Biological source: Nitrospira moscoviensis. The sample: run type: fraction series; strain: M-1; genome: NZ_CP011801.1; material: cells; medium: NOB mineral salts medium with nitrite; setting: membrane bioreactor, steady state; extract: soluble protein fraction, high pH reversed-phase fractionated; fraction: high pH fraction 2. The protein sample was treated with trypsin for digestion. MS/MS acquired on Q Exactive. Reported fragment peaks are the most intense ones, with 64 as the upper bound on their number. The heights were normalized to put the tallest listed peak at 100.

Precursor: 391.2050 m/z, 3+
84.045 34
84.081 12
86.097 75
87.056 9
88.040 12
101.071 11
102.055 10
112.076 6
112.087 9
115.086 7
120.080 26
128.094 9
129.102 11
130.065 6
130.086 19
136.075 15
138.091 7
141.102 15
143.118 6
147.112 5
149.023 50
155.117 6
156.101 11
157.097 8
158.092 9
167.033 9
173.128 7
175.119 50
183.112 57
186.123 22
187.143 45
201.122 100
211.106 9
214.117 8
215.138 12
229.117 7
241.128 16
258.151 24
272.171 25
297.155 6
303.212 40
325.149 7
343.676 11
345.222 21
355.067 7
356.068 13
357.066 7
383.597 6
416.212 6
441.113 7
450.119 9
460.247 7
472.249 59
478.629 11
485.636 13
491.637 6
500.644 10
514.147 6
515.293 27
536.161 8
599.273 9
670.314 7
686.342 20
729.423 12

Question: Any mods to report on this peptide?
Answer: No.

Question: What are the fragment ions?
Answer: 175.119 -> y1+, 345.222 -> y3+, 460.247 -> y4+, 686.342 -> y6+, 343.676 -> y6++, 472.249 -> y8++, 229.117 -> b2+, 158.092 -> y1-NH3+, 211.106 -> b2-H2O+, 88.040 -> a1+, 201.122 -> a2+, 84.045 -> imm(E-H2O), 86.097 -> imm(L/I), 102.055 -> imm(E), 112.087 -> imm(R-NH3)

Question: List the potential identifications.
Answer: DLTRPEDAVR (prob. 0.99)

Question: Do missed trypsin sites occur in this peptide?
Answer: It has none.

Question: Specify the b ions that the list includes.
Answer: b2.

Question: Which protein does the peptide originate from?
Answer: Uncharacterized protein (NITMOv2_3243, A0A0K2GFA2), residues 139 to 148.